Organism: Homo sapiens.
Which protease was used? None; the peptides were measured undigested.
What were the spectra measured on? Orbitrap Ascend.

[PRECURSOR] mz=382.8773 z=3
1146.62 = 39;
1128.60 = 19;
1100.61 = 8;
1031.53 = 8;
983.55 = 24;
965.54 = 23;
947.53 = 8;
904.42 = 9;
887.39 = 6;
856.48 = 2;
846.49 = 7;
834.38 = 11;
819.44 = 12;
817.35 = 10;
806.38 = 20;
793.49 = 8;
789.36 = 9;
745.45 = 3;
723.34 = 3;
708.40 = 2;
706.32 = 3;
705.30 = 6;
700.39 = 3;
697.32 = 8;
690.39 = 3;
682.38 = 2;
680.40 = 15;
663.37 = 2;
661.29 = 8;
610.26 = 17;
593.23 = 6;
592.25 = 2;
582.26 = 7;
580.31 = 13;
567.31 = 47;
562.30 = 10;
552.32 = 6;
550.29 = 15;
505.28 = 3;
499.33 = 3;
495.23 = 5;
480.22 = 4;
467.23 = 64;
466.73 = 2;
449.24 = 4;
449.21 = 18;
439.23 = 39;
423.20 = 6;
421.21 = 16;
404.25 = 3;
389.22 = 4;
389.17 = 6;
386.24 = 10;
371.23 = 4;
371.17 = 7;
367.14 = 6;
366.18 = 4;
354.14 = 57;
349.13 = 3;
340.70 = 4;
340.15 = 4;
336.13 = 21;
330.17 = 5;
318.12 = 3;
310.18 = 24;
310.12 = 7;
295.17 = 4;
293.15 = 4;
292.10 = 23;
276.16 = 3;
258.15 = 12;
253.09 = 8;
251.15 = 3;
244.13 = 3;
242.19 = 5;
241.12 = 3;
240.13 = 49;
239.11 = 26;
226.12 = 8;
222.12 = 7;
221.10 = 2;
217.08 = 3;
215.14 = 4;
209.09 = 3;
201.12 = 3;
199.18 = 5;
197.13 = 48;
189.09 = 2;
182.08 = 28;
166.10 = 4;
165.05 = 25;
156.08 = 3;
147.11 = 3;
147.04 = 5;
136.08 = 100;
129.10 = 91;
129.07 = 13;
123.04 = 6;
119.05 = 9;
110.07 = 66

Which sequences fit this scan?
HTDILKEKY 99%

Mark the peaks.
y1 +Y: 182.08
y2 +K: 310.18
y4 +KE: 567.31
y5 +L: 680.40
y5++: 340.70
y6 +I: 793.49
y8++ +TD: 505.28
b2 +HT: 239.11
b3 +D: 354.14
b4 +I: 467.23
b5 +L: 580.31
b6 +K: 708.40
b8 +EK: 965.54
y2-NH3: 293.15
y3-H2O: 421.21
y4-NH3: 550.29
y5-NH3: 663.37
b2-H2O: 221.10
b3-H2O: 336.13
b4-H2O: 449.21
b5-H2O: 562.30
b6-H2O: 690.39
b7-H2O: 819.44
b8-H2O: 947.53
a4: 439.23
a5: 552.32
precursor: 1146.62
int TD-CO: 189.09
int TD: 217.08
int KE-H2O: 240.13
int LK: 242.19
int KE: 258.15
int TDI: 330.17
int LKE: 371.23
int KEK: 386.24
int LKEK: 499.33
imm(H): 110.07
imm(Y): 136.08

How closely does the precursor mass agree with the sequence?
The calculated m/z equals 382.8766; accordingly, the error equals +1.7 ppm.

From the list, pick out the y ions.
y1, y2, y4, y5, y6 and y8.

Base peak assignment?
The peak at m/z 136.08 is assigned to imm(Y), which represents the immonium ion of tyrosine.

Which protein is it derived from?
tRNA-uridine aminocarboxypropyltransferase 1 (DTWD1, Q8N5C7), residues 262 to 270.